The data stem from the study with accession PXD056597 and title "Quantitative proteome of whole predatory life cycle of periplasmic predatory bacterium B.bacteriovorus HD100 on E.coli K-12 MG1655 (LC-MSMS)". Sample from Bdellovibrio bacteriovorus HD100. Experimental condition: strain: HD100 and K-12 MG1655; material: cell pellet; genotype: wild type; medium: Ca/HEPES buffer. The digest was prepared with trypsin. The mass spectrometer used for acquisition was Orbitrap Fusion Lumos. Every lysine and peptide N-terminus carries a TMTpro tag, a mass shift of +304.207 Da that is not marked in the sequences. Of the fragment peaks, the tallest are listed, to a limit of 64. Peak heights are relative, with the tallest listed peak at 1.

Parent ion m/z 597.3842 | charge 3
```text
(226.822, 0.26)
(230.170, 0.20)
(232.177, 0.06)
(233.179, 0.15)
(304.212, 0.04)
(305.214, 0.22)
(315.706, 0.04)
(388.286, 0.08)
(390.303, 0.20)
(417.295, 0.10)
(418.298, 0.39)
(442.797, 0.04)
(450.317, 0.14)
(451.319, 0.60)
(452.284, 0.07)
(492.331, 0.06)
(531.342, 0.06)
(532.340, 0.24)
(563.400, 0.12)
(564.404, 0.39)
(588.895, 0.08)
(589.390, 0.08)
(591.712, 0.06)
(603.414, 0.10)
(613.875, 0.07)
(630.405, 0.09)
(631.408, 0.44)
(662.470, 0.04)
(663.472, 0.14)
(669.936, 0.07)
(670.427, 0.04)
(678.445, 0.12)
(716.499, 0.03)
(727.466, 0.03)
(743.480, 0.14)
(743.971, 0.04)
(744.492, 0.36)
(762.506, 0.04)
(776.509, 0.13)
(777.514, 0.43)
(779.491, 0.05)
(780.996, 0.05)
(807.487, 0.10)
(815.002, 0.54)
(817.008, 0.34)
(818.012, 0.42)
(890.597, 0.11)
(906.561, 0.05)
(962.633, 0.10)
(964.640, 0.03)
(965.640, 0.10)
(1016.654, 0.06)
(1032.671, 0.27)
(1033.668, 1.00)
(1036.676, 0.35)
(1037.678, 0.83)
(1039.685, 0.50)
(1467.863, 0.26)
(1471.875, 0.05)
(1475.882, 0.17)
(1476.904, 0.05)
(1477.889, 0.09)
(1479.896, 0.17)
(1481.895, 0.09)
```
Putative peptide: FKVENIK
Probability: 0.99
PTMs: only the fixed ones; Elemental formula: C65[13C]21H143N13[15N]6O20; Calculated monoisotopic mass: 1789.1283 Da; Precursor error: +1.4 ppm; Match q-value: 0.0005; Source protein: Uncharacterized protein (Bd2680, Q6MJT8); Location: 466-472; Protein's organism: Bdellovibrio bacteriovorus; Observed mass: 1789.131 Da
Fragment annotation:
| m/z | ion |
|---|---|
| 305.214 | cleaved tag |
| 442.797 | b2(2+) |
| 451.319 | y1 |
| 452.284 | b1 |
| 492.331 | b3(2+) |
| 564.404 | y2 |
| 591.712 | prec-17(3+) |
| 613.875 | b5(2+) |
| 669.936 | y6(2+) |
| 678.445 | y3 |
| 807.487 | y4 |
| 906.561 | y5 |
| 965.640 | b3-18 |